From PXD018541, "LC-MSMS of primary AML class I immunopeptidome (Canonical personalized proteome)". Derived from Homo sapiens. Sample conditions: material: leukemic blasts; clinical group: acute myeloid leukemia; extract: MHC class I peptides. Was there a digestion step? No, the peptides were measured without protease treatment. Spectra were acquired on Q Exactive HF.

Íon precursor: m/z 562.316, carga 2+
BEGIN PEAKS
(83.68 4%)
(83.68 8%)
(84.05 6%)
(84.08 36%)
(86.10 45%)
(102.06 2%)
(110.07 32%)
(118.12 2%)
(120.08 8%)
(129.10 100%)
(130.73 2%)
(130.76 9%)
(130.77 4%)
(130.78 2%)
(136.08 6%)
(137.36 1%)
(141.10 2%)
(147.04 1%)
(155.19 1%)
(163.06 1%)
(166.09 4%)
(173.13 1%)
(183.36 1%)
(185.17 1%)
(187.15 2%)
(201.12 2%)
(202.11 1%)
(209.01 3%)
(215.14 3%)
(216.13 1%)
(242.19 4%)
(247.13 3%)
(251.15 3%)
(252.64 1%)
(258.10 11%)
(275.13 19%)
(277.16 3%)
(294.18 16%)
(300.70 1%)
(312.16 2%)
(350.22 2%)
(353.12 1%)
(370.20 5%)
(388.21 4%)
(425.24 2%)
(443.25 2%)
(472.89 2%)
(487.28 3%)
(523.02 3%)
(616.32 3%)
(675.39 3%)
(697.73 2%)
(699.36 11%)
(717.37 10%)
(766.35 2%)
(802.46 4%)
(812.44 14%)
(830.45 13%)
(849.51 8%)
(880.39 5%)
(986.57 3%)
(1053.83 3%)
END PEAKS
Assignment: HHLVETLKF (confident, 99%)
Modifications: none
Chemical formula: C53H82N14O13
Matched intensity: 58%
Cleavages seen: 8 of 8
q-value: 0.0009
Protein: Glutathione hydrolase 5 proenzyme (GGT5, P36269)
Residues: 320-328
Species: Homo sapiens
Precursor neutral mass: 1122.617 Da
Stretches of unproven order: none
Identified fragments:
84.05 → immonium E-H2O
84.08 → immonium K-NH3
86.10 → immonium L/I
102.06 → immonium E
110.07 → immonium H
120.08 → immonium F
166.09 → y1
187.15 → TL-CO internal
215.14 → TL internal
242.19 → LK internal
247.13 → a2
251.15 → HL internal
275.13 → b2
277.16 → y2-NH3
294.18 → y2
350.22 → HLV internal
370.20 → b3-H2O
388.21 → b3
443.25 → LVET internal
487.28 → b4
616.32 → b5
699.36 → b6-H2O
717.37 → b6
802.46 → a7
812.44 → b7-H2O
830.45 → b7
849.51 → y7
986.57 → y8